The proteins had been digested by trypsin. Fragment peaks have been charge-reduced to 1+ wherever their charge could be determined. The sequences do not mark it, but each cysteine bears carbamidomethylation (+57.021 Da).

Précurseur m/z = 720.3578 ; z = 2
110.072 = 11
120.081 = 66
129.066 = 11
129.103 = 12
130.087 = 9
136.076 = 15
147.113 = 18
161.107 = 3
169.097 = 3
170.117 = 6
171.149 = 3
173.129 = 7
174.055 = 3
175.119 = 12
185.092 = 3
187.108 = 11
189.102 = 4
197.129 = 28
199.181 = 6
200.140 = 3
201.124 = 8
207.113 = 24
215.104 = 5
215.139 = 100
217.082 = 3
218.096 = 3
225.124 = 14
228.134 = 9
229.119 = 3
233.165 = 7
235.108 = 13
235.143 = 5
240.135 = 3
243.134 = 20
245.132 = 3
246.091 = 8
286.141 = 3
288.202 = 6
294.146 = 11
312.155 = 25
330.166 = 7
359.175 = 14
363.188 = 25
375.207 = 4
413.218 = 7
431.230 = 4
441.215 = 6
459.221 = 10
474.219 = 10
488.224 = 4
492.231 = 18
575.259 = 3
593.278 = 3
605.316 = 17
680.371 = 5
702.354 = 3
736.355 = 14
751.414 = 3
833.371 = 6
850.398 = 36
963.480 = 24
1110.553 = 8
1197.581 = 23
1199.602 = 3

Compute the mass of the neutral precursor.
1438.701 Da, found by subtracting 1.00728 from the m/z and multiplying the difference by 2.

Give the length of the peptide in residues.
The peptide has 12 residues.

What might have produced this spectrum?
EISFINMLESEK (very strong)

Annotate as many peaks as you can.
120.081 = Imm-F | 129.103 = y1-H2O | 130.087 = y1-NH3 | 147.113 = y1 | 173.129 = IS-CO internal | 200.140 = IN-CO internal | 201.124 = IS internal | 207.113 = SF-CO internal | 215.139 = a2 | 217.082 = ES internal | 218.096 = NM-CO internal | 225.124 = b2-H2O | 228.134 = IN internal | 235.108 = SF internal | 243.134 = b2 | 245.132 = ML internal | 246.091 = NM internal | 312.155 = b3-H2O | 330.166 = b3 | 359.175 = INM internal | 363.188 = y3 | 459.221 = b4-H2O | 474.219 = y4-H2O | 492.231 = y4 | 605.316 = y5 | 736.355 = y6 | 833.371 = y7-NH3 | 850.398 = y7 | 963.480 = y8 | 1110.553 = y9 | 1197.581 = y10

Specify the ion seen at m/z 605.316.
The ion y5 gives the peak at m/z 605.316; it corresponds to the last 5 residues (LESEK), charge 1+.

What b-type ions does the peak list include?
b2 and b3.

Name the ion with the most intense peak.
That peak, m/z 215.139, is a2: the first 2 residues (EI), charge 1+, minus CO.